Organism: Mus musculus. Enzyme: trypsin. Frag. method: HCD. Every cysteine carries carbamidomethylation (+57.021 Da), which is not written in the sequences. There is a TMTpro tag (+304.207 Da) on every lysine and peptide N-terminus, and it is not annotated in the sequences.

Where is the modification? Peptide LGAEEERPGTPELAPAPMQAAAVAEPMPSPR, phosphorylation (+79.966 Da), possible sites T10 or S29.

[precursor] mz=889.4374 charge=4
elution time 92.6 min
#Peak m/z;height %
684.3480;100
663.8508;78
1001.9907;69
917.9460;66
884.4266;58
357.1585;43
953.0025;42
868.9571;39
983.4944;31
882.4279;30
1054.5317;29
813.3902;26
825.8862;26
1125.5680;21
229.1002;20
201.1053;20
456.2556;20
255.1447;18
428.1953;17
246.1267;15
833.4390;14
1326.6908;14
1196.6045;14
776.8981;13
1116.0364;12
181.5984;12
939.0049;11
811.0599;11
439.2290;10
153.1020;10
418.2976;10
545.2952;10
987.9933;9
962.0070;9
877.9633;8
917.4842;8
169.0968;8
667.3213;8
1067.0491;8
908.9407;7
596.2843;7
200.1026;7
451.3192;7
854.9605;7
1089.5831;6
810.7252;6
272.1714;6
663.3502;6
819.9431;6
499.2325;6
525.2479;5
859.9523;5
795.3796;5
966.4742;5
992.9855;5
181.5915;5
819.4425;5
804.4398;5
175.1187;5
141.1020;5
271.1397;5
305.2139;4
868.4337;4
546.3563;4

The site of modification is T10; the peptide is LGAEEERPGT[Phospho]PELAPAPMQAAAVAEPMPSPR. The assignment to T10 agrees with y(6) at 684.3480, b(14)^2 at 917.9460 and b(16)^2 at 1001.9907, while the assignment to S29 does not.

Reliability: 99%
Assignments: 684.3480 -> y(6); 663.8508 -> b(10)-H3PO4^2; 1001.9907 -> b(16)^2; 917.9460 -> b(14)^2; 884.4266 -> y(8); 357.1585 -> int(PMQ); 868.9571 -> b(14)-H3PO4^2; 983.4944 -> y(9); 882.4279 -> b(13)^2; 1054.5317 -> y(10); 813.3902 -> y(7); 825.8862 -> b(12)^2; 1125.5680 -> y(11); 229.1002 -> int(PM); 201.1053 -> int(PM-CO); 456.2556 -> y(4); 255.1447 -> y(2)-NH3; 428.1953 -> int(APMQ); 833.4390 -> b(13)-H3PO4^2; 1326.6908 -> b(10)-H3PO4; 1196.6045 -> y(12); 1116.0364 -> b(18)^2; 439.2290 -> y(4)-NH3; 418.2976 -> b(1); 545.2952 -> b(7)^2; 917.4842 -> b(15)-H3PO4^2; 169.0968 -> int(AP); 667.3213 -> y(6)-NH3; 1067.0491 -> b(18)-H3PO4^2; 908.9407 -> b(14)-H2O^2; 596.2843 -> int(PAPMQA); 200.1026 -> int(QA); 1089.5831 -> b(7); 272.1714 -> y(2); 499.2325 -> int(PMQAA); 525.2479 -> int(PAPMQ); 795.3796 -> y(7)-H2O; 966.4742 -> b(15)^2; 992.9855 -> b(16)-H2O^2; 804.4398 -> b(5); 175.1187 -> y(1); 141.1020 -> int(AP-CO); 271.1397 -> int(QAA); 305.2139 -> tag ion; 546.3563 -> b(3)